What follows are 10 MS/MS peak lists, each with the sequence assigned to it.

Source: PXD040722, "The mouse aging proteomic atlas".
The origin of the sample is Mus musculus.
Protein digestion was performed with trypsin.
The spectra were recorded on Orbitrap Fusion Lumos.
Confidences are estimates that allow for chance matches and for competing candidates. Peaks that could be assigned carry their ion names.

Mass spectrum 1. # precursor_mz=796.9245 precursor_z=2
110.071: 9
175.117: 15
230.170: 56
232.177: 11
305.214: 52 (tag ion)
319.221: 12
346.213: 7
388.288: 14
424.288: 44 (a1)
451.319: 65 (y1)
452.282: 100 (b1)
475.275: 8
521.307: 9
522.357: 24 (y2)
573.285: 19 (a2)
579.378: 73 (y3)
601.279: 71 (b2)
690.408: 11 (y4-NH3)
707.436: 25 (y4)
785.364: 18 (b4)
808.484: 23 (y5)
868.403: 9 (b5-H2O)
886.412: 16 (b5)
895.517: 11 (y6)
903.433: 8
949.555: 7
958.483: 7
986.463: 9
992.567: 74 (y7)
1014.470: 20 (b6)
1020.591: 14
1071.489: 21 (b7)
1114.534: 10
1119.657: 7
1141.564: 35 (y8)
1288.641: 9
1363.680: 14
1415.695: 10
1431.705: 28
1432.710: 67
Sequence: [+304.2071]-FC[+45.9877]PSTQGAK[+304.2071]
Probability: 90%
Species: Mus musculus
Neutral mass: 1591.834 Da

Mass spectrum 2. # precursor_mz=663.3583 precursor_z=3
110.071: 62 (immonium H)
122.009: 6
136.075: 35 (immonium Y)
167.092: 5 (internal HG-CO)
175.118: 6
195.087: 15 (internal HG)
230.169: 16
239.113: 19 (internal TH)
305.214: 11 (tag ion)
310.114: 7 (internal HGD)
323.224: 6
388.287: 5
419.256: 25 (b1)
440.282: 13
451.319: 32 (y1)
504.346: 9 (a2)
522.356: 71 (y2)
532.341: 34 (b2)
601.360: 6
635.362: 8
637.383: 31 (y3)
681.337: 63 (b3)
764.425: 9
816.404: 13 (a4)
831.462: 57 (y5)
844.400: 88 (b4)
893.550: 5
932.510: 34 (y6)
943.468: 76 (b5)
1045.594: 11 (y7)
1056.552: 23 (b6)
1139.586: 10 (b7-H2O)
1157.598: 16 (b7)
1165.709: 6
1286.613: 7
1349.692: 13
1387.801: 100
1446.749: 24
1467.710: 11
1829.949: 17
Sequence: [+304.2071]-NIC[+45.9877]YVITHGDAK[+304.2071]
Probability: 90%
Neutral mass: 1987.053 Da

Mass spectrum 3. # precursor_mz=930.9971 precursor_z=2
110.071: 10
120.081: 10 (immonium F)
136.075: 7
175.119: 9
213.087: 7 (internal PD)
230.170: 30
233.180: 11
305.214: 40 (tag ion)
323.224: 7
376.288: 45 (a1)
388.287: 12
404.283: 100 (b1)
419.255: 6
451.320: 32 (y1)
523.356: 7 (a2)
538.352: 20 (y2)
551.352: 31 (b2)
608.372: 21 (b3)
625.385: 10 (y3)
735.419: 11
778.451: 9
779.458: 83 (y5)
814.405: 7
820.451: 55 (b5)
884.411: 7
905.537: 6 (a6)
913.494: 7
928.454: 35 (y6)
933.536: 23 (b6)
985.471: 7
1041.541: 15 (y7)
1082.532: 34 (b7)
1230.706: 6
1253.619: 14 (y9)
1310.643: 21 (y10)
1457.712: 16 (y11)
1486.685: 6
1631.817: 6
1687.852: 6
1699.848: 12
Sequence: [+304.2071]-VFGPDLC[+45.9877]PGSSK[+304.2071]
Probability: 90%
Species: Mus musculus
Neutral mass: 1859.980 Da

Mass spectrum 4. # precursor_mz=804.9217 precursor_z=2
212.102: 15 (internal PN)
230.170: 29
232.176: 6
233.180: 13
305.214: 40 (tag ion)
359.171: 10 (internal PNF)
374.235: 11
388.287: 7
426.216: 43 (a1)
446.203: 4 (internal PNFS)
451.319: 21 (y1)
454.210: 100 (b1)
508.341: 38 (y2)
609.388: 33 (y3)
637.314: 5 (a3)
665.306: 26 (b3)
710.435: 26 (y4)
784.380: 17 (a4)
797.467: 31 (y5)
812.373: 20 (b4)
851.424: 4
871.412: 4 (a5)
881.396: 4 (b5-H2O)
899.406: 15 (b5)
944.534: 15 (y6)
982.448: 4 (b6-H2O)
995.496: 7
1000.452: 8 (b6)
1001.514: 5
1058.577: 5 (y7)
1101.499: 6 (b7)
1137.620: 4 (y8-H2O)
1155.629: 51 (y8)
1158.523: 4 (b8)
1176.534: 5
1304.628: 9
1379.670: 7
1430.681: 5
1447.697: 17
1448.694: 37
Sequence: [+304.2071]-C[+45.9877]PNFSTTGK[+304.2071]
Probability: 90%
Species: Mus musculus
Neutral mass: 1607.829 Da

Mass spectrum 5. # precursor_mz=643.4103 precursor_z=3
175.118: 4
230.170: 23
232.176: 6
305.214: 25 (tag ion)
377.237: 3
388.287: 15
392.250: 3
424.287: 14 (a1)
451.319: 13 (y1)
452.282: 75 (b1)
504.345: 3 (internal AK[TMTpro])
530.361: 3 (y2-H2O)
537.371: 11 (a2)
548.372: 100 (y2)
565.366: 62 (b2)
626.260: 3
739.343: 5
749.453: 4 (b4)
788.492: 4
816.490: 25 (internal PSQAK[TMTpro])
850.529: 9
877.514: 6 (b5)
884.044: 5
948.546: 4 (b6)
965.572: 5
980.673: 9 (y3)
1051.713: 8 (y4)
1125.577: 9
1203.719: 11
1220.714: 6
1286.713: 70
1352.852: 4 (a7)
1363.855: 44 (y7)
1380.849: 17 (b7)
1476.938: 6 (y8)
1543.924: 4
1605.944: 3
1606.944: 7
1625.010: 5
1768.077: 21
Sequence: [TMTpro]-FIPSQAK[TMTpro]PK[TMTpro]
Probability: 99%
Calculated mass: 1927.2077 Da
Mass error: +0.7 ppm
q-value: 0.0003
Species: Mus musculus
Neutral mass: 1927.209 Da
Order not shown by the fragments: P3-S4

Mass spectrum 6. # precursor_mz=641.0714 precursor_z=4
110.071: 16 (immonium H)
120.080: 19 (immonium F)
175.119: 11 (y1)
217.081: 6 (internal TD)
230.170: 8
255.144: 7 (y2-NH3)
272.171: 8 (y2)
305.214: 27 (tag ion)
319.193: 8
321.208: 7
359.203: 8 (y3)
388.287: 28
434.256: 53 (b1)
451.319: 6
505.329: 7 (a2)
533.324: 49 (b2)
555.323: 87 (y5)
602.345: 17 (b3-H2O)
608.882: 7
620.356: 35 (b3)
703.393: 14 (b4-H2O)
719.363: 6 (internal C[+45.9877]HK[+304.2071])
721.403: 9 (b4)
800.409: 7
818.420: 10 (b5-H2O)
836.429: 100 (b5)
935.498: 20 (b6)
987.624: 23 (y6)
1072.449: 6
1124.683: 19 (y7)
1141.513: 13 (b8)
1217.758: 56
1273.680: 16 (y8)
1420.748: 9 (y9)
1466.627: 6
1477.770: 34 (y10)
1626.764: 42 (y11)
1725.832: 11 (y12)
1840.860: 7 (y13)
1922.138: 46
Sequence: [+304.2071]-EVSTDVC[+45.9877]GFC[+45.9877]HK[+304.2071]PVSPR
Probability: 90%
Species: Mus musculus
Neutral mass: 2560.256 Da

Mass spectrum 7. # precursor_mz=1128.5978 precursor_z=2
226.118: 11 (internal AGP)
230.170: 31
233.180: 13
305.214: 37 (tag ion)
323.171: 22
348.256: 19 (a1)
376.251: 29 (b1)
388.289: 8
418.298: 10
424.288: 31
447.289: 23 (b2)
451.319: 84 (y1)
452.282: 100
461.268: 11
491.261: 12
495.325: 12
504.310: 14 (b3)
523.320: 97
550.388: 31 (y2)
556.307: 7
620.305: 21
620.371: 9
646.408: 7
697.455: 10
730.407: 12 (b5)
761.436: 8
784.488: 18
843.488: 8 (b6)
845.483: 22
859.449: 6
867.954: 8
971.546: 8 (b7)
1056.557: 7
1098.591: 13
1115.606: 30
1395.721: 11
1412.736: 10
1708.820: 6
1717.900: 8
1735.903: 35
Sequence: [+304.2071]-AAGPELQTEC[+45.9877]DQIVK[+304.2071]
Probability: 90%
Species: Mus musculus
Neutral mass: 2255.181 Da

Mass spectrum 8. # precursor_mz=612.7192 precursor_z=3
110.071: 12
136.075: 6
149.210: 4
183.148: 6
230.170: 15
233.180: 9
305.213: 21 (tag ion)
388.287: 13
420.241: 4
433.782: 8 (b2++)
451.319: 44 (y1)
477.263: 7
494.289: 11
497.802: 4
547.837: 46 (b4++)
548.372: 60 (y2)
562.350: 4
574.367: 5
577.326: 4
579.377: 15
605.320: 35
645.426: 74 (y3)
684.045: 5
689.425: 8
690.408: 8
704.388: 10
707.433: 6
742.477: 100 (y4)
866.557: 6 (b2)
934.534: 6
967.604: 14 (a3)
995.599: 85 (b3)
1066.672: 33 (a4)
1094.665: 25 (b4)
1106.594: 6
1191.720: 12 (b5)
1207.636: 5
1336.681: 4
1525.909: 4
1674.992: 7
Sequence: [TMTpro]-K[TMTpro]EEVPPPK[TMTpro]
Probability: 99%
Calculated mass: 1835.1338 Da
Mass error: +1.1 ppm
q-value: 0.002
Species: Mus musculus
Neutral mass: 1835.136 Da
Order not shown by the fragments: K1-E2

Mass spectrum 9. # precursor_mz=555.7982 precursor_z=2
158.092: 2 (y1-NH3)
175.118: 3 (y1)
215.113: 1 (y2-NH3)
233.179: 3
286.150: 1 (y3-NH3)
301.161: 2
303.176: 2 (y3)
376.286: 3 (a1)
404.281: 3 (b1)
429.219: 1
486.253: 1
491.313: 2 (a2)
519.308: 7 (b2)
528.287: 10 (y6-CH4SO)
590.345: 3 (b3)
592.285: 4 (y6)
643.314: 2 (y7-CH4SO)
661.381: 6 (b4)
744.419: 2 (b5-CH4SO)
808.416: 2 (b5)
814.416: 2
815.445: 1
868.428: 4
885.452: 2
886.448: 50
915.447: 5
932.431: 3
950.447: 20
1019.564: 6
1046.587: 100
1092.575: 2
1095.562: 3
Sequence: [TMTpro]-VDAAM[Oxidation]AGR
Probability: 90%
Calculated mass: 1109.5824 Da
Mass error: -0.5 ppm
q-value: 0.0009
Species: Mus musculus
Neutral mass: 1109.582 Da
Order not shown by the fragments: A6-G7

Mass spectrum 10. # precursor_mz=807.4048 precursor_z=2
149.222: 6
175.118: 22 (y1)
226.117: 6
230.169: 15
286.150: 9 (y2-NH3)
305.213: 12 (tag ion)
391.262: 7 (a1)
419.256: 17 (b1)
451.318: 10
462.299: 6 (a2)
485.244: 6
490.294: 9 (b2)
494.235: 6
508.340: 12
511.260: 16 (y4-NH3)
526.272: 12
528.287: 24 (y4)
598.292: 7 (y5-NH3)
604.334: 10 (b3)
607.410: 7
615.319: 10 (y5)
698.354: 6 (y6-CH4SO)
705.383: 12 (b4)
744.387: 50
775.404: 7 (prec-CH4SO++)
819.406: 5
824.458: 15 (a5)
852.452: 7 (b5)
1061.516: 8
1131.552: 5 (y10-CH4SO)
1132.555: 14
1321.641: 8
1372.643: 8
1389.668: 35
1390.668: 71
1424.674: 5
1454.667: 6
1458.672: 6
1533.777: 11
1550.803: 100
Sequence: [TMTpro]-NANTFM[Oxidation]SPQQR
Probability: 99%
Calculated mass: 1612.7952 Da
Mass error: -0.1 ppm
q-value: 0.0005
Species: Mus musculus
Neutral mass: 1612.795 Da
Order not shown by the fragments: P8-Q10